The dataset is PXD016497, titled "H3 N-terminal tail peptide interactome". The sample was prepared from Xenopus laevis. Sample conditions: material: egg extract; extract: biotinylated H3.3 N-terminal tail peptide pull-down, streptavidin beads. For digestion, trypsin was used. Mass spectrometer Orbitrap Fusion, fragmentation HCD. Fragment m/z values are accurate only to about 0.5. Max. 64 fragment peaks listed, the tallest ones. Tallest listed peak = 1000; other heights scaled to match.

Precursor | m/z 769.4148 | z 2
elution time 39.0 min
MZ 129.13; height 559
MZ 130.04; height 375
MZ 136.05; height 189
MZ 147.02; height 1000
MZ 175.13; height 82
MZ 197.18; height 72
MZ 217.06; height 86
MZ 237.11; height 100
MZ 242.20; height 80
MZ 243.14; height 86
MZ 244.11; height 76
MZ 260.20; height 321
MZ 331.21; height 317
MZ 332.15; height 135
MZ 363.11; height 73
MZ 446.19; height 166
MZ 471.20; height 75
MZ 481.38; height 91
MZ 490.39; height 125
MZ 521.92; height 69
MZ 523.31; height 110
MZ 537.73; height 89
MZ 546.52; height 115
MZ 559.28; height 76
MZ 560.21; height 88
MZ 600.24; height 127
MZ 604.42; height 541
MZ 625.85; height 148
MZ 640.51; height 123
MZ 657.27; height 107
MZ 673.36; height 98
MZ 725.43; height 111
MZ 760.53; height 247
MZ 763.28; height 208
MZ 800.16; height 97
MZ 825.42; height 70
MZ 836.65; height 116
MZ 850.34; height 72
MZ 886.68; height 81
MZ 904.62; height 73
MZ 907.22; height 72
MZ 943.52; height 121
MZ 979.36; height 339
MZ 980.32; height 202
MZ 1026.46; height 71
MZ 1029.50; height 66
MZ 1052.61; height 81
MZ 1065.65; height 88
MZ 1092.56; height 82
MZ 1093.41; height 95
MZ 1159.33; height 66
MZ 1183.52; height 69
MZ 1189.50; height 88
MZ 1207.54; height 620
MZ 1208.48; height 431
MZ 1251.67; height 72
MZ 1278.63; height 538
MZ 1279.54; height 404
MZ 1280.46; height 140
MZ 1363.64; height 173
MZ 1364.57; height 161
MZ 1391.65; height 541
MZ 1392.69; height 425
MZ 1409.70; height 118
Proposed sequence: YTTRLQSEIDALK
Confidence: near certain, 99%
Modified residues: none; Precursor mass error: +0.2 ppm; Explained intensity: 65%; Cleavages seen: 7 of 12; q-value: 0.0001; Measured neutral mass: 1536.815 Da
Labelled peaks:
m/z 147.02: y1+
m/z 1207.54: b10+
m/z 129.13: y1-H2O+
m/z 604.42: b10++
m/z 1391.65: b12+
m/z 1278.63: b11+
m/z 1208.48: b10+ isotope
m/z 1392.69: b12+ isotope
m/z 1279.54: b11+ isotope
m/z 979.36: b8+
m/z 260.20: y2+
m/z 331.21: y3+
m/z 760.53: precursor-H2O++
m/z 763.28: b6+
m/z 980.32: b8+ isotope
m/z 1363.64: a12+
m/z 446.19: y4+
m/z 490.39: b8++
m/z 237.11: a2+
m/z 1189.50: b10-H2O+
m/z 243.14: y2-NH3+
m/z 1092.56: b9+
m/z 242.20: y2-H2O+
m/z 559.28: y5+
m/z 850.34: b7+